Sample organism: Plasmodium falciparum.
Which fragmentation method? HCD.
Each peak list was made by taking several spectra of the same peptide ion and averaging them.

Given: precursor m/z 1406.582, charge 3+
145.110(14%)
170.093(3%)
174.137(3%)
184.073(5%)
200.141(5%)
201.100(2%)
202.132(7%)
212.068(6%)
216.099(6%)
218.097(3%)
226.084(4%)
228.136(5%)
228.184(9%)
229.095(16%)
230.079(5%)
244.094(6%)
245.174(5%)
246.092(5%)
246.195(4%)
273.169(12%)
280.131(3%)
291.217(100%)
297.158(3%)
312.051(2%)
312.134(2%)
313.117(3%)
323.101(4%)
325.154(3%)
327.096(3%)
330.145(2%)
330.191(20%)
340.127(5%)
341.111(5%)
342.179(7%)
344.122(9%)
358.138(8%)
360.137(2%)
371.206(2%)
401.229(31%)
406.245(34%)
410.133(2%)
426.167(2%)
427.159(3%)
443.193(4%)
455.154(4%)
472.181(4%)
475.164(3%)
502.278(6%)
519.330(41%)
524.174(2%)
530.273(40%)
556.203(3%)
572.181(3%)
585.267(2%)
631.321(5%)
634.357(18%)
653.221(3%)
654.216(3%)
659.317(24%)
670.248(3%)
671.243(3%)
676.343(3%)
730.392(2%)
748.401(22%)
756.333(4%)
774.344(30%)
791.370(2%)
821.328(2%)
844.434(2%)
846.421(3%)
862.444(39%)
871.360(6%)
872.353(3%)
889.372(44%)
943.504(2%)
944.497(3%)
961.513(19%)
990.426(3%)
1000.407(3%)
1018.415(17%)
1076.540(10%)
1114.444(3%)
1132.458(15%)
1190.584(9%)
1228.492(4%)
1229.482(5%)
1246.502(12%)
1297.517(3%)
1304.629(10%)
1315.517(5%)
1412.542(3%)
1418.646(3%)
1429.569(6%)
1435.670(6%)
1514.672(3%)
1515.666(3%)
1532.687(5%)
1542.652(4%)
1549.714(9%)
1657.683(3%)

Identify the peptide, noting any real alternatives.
{"[+144.1021]-GAGAEEDDENNS[+79.9663]NLDNTNNENNINMNNDVNNDLDK[+144.1021]": "confident, 98%"}

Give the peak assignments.
145.110 whole tag | 174.137 a1 | 200.141 NL-CO internal | 201.100 NN-CO internal | 202.132 b1 | 216.099 NT internal | 218.097 NM-CO internal | 226.084 EN-H2O internal | 228.136 NL internal | 229.095 NN internal | 230.079 DN internal | 244.094 EN internal | 245.174 a2 | 246.092 NM internal | 273.169 b2 | 291.217 y1 | 312.134 NTN-H2O internal | 330.145 NTN internal | 330.191 b3 | 340.127 ENN-H2O internal | 342.179 NNI internal | 344.122 NND internal | 358.138 ENN internal | 360.137 NMN internal | 401.229 b4 | 406.245 y2 | 443.193 NNDV internal | 472.181 NNEN internal | 475.164 MNND internal | 502.278 a5 | 519.330 y3 | 530.273 b5 | 631.321 a6 | 634.357 y4 | 659.317 b6 | 730.392 y5-H2O | 748.401 y5 | 756.333 b7-H2O | 774.344 b7 | 844.434 y6-H2O | 862.444 y6 | 871.360 b8-H2O | 872.353 b8-H2O iso1 | 889.372 b8 | 943.504 y7-H2O | 961.513 y7 | 990.426 a9 | 1000.407 b9-H2O | 1018.415 b9 | 1076.540 y8 | 1114.444 b10-H2O | 1132.458 b10 | 1190.584 y9 | 1228.492 b11-H2O | 1229.482 b11-NH3 | 1246.502 b11 | 1304.629 y10 | 1315.517 b12-H3PO4 | 1418.646 y11-NH3 | 1429.569 b13-H3PO4 | 1435.670 y11 | 1532.687 y12-NH3 | 1542.652 b14-H3PO4 | 1549.714 y12 | 1657.683 b15-H3PO4

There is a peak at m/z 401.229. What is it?
You are looking at b4 at m/z 401.229, which corresponds to the first 4 residues (GAGA), charge 1+.